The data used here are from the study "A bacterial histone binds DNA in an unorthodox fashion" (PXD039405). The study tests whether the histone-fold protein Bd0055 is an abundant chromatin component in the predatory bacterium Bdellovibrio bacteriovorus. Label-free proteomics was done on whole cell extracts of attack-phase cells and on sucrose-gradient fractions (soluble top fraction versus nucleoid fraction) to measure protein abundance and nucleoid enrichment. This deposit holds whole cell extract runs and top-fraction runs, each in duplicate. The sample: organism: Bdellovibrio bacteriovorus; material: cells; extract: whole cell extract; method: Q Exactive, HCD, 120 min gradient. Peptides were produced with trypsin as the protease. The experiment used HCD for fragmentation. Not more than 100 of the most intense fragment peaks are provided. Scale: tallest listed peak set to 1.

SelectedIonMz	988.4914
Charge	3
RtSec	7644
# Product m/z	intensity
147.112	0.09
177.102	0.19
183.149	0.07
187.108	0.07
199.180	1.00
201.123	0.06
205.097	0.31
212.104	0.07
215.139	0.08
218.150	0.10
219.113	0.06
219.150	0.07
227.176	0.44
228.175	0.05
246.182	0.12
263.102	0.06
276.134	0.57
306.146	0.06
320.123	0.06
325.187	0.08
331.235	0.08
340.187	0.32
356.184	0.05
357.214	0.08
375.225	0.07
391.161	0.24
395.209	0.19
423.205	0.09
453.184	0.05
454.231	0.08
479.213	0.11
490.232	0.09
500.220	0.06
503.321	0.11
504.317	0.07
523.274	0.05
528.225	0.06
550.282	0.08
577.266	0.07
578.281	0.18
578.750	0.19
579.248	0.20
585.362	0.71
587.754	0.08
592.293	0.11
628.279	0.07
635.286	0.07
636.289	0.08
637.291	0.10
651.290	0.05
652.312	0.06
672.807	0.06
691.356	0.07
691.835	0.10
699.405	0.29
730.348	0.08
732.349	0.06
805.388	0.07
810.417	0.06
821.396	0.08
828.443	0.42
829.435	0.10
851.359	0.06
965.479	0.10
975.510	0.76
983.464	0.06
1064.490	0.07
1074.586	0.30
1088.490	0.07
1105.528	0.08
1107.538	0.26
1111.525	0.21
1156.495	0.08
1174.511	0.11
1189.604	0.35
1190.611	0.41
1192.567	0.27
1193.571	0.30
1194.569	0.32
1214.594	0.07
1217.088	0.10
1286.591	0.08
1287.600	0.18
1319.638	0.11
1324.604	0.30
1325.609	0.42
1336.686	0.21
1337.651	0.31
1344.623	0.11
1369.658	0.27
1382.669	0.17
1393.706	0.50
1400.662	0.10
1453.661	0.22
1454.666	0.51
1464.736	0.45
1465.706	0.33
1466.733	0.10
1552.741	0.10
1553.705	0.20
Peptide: IITGFM(ox)APSHGNASVAGFDVFENPLEVK
Estimated confidence: 0.99
Modifications: oxidation on M6
Molecular formula: C134H203N33O41S
Precursor error: -0.4 ppm
Species: Bdellovibrio bacteriovorus
Measured neutral mass: 2962.452 Da
Order taken from the database: T3-A7, P8-S14, P24-L25
Annotation: y1 (147.112); a2 (199.180); b2 (227.176); y2 (246.182); TGF internal (306.146); GFD internal (320.123); NPL internal (325.187); PLE internal (340.187); y3-H2O (357.214); y3 (375.225); FEN internal (391.161); TGFM(ox) internal (453.184); ENPL internal (454.231); VFEN internal (490.232); y5 (585.362); b14-H2O++ (691.835); y6 (699.405); b17-H2O++ (805.388); y7 (828.443); b8-H2O (829.435); y8 (975.510); y9 (1074.586); y21++ (1107.538); y10 (1189.604); y10 13C (1190.611); b25-NH3++ (1286.591); y11-NH3 (1319.638); y11 (1336.686); b14-H2O (1382.669); y12 (1393.706); b14 (1400.662); y13 (1464.736); b16-H2O (1552.741)
Likely interfering peptide: GFAFVEMSTDDEAATAIAK (2+, m/z 987.46): b2 (205.097); y2 (218.150); b3 (276.134); y3 (331.235); b4 (423.205); y5 (503.321); y12 (1192.567)